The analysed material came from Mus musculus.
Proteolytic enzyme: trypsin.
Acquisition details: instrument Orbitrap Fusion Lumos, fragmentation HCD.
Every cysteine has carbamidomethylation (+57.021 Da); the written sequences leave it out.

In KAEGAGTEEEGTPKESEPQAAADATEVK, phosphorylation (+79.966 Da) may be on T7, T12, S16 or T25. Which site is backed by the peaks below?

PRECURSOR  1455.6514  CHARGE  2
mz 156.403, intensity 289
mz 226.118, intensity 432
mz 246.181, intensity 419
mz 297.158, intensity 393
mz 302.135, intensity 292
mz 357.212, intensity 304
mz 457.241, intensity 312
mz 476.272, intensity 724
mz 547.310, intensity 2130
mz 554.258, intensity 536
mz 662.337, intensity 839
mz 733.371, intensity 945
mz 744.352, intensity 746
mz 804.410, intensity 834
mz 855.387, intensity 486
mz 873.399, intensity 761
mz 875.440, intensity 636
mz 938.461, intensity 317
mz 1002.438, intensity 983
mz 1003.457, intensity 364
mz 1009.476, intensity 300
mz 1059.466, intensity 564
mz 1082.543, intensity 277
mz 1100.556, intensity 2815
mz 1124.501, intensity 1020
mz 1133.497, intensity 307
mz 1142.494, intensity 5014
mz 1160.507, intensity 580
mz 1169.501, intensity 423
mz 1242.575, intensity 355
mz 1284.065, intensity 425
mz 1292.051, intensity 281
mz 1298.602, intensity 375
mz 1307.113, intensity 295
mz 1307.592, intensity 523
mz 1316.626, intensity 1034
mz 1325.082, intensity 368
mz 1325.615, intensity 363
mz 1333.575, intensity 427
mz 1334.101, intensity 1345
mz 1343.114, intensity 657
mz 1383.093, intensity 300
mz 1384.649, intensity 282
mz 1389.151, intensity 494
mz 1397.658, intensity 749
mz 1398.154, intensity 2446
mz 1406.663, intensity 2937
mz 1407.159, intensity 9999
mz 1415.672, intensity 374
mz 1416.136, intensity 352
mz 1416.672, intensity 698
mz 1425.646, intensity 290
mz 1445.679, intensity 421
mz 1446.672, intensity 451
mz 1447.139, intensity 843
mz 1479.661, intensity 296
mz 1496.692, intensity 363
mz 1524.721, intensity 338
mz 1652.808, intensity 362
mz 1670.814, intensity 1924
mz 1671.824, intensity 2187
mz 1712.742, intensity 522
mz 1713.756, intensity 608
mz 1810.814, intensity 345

Fits T12, not S16: y13 at 1316.626, y14 at 1445.679 and y16 at 1670.814. Agreement with b8 at 744.352, b9 at 873.399 and b10 at 1002.438 is found for T12 but not for T7. The fragment evidence, y5 at 547.310, y11 at 1100.556 and y16 at 1670.814, agrees with T12 but not with T25. The site is T12: KAEGAGTEEEGT(+79.97)PKESEPQAAADATEVK.

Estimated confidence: 0.98
Ions assigned: 246.18 [y2 +VK], 476.27 [y4 +TE], 547.31 [y5 +A], 662.34 [y6 +D], 733.37 [y7 +A], 804.41 [y8 +A], 875.44 [y9 +A], 1100.56 [y11 +PQ], 1316.63 [y13 +SE], 1445.68 [y14 +E], 1670.81 [y16 +PK], 457.24 [b5], 744.35 [b8 +GTE], 873.40 [b9 +E], 1002.44 [b10 +E], 1059.47 [b11 +G], 357.21 [y3-H2O], 1082.54 [y11-H2O], 1652.81 [y16-H2O], 1242.58 [y25-H3PO4^2+], 1383.09 [y27-NH3^2+], 855.39 [b9-H2O], 1142.49 [b12-H3PO4], 1496.69 [b15-H3PO4], 1712.74 [b17-H3PO4], 1133.50 [b23-H3PO4^2+], 1284.07 [b26-H3PO4^2+], 1406.66 [parent-H3PO4^2+], 1447.14 [parent-NH3^2+], 226.12 [internal PQ], 297.16 [internal PQA], 302.14 [internal ATE], 554.26 [internal PQAAAD], 1446.67 [y14 isotope], 1671.82 [y16 isotope], 1713.76 [b17-H3PO4 isotope]